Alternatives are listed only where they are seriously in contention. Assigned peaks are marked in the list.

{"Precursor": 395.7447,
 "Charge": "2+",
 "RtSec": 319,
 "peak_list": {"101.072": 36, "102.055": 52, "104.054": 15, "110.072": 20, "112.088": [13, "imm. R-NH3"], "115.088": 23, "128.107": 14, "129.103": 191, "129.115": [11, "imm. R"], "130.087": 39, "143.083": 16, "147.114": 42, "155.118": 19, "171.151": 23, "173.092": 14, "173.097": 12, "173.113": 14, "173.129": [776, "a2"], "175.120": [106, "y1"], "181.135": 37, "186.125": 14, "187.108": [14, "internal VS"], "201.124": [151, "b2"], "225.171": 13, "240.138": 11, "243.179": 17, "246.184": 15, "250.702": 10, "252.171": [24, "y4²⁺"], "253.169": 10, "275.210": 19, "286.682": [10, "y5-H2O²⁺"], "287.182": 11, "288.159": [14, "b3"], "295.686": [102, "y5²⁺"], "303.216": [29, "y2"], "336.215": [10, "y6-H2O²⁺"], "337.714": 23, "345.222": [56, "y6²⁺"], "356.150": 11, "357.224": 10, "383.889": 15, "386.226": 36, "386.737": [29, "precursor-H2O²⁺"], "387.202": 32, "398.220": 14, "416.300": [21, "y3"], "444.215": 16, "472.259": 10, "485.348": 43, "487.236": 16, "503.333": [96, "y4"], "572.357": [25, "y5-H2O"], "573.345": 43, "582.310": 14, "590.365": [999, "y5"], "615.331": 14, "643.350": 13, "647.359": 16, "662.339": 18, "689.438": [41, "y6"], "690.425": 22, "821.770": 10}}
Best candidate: TVSSIKR, high, 99%
Mods: none
Error: +5.0 ppm
Matched intensity: 70%
Protein match: Chaperone protein DnaK (dnaK, A0A8S0WDN3)
Location: 65-71
Organism: Acididesulfobacillus acetoxydans

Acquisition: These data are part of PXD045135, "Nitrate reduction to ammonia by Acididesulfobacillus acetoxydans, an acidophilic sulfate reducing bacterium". Organism: Acididesulfobacillus acetoxydans. The sample: strain: DSM 29876; material: cells; medium: anoxic basal medium with glycerol and yeast extract; time: mid-exponential phase; treatment: sulfate as electron acceptor (20 mM sulfate). Enzymatic digestion was performed using trypsin. The measurements used Orbitrap Exploris 480 as the mass spectrometer and HCD for fragmentation.